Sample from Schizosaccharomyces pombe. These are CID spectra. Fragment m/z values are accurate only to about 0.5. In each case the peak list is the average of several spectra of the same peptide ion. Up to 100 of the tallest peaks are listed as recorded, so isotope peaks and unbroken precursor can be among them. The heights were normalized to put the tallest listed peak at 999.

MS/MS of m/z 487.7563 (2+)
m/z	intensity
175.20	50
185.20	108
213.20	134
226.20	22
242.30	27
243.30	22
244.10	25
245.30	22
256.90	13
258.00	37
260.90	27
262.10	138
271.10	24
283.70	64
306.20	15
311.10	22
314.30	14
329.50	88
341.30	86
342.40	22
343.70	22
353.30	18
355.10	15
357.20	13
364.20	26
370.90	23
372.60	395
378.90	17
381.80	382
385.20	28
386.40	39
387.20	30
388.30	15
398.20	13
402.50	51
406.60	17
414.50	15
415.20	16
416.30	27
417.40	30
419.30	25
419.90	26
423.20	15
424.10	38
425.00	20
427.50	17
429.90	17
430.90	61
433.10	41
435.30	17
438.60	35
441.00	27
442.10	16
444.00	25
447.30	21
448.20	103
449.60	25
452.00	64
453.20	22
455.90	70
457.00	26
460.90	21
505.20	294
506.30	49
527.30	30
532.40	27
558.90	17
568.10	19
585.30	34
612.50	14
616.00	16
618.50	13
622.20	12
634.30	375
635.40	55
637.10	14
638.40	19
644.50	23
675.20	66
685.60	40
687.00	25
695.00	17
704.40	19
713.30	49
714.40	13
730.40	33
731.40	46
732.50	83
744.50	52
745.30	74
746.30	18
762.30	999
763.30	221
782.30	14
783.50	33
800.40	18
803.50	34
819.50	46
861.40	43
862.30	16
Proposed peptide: IVQEGWSR (0.99)
Mods: none; Formula: C43H67N13O13; Theoretical neutral mass: 973.4981 Da; Explained intensity: 62%; Cleavages seen: 7 of 7; Order not fixed by the main ion series: none
Fragment assignments: 175.20 y_1, 185.20 a_2, 213.20 b_2, 262.10 y_2, 341.30 b_3, 372.60 y_6-H2O++, 381.80 y_6++, 448.20 y_3, 505.20 y_4, 506.30 y_4 13C, 527.30 b_5, 634.30 y_5, 635.40 y_5 13C, 713.30 b_6, 714.40 b_6 13C, 745.30 y_6-NH3, 746.30 y_6-NH3 13C, 762.30 y_6, 763.30 y_6 13C, 861.40 y_7, 862.30 y_7 13C